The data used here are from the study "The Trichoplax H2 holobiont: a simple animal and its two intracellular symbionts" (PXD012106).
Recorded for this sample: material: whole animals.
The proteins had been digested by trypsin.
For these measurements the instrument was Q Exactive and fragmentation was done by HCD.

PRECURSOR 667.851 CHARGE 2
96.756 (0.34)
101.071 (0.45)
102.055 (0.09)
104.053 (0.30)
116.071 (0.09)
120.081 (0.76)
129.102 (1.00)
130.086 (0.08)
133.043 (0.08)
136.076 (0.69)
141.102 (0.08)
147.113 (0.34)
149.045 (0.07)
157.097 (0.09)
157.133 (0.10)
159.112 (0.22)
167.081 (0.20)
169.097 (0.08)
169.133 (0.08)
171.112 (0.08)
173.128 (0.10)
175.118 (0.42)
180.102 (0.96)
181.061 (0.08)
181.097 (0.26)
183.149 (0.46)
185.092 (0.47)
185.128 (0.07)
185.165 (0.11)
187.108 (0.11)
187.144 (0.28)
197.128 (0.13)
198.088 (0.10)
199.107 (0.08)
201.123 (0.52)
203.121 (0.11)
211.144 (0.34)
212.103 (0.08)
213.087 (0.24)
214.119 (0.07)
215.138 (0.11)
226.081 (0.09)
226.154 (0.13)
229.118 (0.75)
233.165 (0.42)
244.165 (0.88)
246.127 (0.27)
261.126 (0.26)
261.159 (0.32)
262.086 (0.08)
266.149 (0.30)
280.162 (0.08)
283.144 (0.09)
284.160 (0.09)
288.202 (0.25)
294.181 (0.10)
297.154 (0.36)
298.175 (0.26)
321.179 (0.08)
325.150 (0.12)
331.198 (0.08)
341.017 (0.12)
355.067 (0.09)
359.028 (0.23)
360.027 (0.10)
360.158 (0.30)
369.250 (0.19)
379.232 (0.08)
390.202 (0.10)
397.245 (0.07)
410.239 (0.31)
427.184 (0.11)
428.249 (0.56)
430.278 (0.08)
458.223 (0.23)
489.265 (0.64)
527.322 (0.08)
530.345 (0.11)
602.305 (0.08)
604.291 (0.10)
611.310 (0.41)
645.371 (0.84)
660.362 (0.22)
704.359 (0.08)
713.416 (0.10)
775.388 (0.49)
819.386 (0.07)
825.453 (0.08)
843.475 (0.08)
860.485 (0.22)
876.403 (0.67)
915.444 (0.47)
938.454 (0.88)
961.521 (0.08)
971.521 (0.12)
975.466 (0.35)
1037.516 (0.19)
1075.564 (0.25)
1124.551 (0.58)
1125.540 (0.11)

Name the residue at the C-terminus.
R, arginine.

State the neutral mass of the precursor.
1333.687 Da = 2 × (m/z − 1.00728).

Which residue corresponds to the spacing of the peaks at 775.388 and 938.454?
The observed gap, 163.066, agrees with the residue mass of tyrosine (Y), 163.063.

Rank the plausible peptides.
{"LPSVYDTEAALR": 0.99}

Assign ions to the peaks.
ion	m/z
y1	175.118
y2	288.202
y4	430.278
y6	660.362
y7	775.388
y8	938.454
y9	1037.516
y10	1124.551
y11 2+	611.310
b2	211.144
b3	298.175
b4	397.245
y11-H2O 2+	602.305
b3-H2O	280.162
b4-H2O	379.232
a2	183.149
a4	369.250
PSV-H2O internal	266.149
PSV internal	284.160
E immonium	102.055
Y immonium	136.076
Further peaks fit a co-eluting peptide: RFLLDPTQNPDVDPASSK [z=3] - y1 147.113, y5 489.265, b4 530.345, y6 604.291, b5 645.371, b7 843.475, y9 915.444, b8 971.521